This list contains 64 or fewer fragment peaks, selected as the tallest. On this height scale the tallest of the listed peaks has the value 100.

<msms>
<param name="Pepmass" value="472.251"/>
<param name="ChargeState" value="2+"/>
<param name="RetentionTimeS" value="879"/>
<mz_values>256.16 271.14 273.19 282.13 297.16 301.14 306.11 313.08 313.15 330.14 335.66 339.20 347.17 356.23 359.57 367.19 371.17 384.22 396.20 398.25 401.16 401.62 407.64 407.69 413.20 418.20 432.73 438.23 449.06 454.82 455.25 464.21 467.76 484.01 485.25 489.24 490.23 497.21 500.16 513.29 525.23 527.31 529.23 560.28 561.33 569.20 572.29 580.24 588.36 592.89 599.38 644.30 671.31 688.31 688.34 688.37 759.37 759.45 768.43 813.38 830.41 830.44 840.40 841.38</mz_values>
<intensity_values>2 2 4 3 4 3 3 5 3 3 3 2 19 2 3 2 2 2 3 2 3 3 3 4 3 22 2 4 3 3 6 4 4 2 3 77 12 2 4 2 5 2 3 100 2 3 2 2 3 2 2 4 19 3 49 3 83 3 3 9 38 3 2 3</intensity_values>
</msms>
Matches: {"LAAGAAAARGD": "confident, 99%"}
PTMs: none
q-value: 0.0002
Protein: Glycosyltransferase involved in cell wall biogenesis (CCNA_01392, A0A0H3C6E9)
Residues: 66-76
Precursor neutral mass: 942.487 Da
Order not fixed by the main ion series: G4-A5, R9-D11
Ions assigned: b3 (256.16), AAGA internal (271.14), y3-NH3 (330.14), y3 (347.17), b5 (384.22), y4 (418.20), b6 (455.25), y5 (489.24), y6 (560.28), y8-NH3 (671.31), y8 (688.34), y9 (759.37), y10-NH3 (813.38), y10 (830.41)

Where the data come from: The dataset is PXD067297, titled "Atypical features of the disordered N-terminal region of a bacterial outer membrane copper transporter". Derived from Caulobacter vibrioides NA1000. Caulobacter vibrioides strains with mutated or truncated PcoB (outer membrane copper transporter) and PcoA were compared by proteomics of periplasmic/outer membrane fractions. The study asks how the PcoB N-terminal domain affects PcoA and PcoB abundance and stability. The digest was prepared with trypsin. Which instrument? timsTOF Pro.